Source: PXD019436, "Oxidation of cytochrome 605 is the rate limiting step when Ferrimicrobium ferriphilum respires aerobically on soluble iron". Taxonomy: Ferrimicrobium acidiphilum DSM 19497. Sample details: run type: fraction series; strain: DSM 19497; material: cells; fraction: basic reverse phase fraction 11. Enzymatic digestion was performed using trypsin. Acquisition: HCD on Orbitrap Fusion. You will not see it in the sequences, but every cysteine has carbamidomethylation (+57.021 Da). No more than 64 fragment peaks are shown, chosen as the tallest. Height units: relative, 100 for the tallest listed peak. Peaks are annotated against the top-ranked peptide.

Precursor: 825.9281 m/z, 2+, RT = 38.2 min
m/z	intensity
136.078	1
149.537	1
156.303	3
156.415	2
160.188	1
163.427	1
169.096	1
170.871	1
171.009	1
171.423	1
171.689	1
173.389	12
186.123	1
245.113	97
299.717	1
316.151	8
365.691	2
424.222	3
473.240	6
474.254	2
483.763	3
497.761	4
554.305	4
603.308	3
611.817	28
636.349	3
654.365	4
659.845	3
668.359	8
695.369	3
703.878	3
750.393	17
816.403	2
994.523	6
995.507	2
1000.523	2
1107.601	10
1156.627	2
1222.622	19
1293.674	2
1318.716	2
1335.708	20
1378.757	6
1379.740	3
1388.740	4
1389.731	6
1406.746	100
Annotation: 245.113: y(2), 316.151: y(3), 636.349: b(6), 750.393: b(7), 424.222: b(8)(2+), 994.523: b(9), 497.761: b(9)(2+), 1107.601: b(10), 554.305: b(10)(2+), 1222.622: b(11), 611.817: b(11)(2+), 1335.708: b(12), 668.359: b(12)(2+), 1406.746: b(13), 703.878: b(13)(2+), 603.308: b(11)-NH3(2+), 659.845: b(12)-NH3(2+), 1388.740: b(13)-H2O, 1389.731: b(13)-NH3, 695.369: b(13)-NH3(2+), 1378.757: a(13), 169.096: int AP, 473.240: int PFLD
Potential peptides: {"LHGVTQNPFLDLAPE": 0.99}
Calculated mass: 1649.8413 Da
Precursor error: +0.2 ppm
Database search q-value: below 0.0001
Protein match: Bacterial extracellular solute-binding protein (FEAC_09250, A0A0D8FVB3)
Taxon: Ferrimicrobium acidiphilum
Observed mass: 1649.842 Da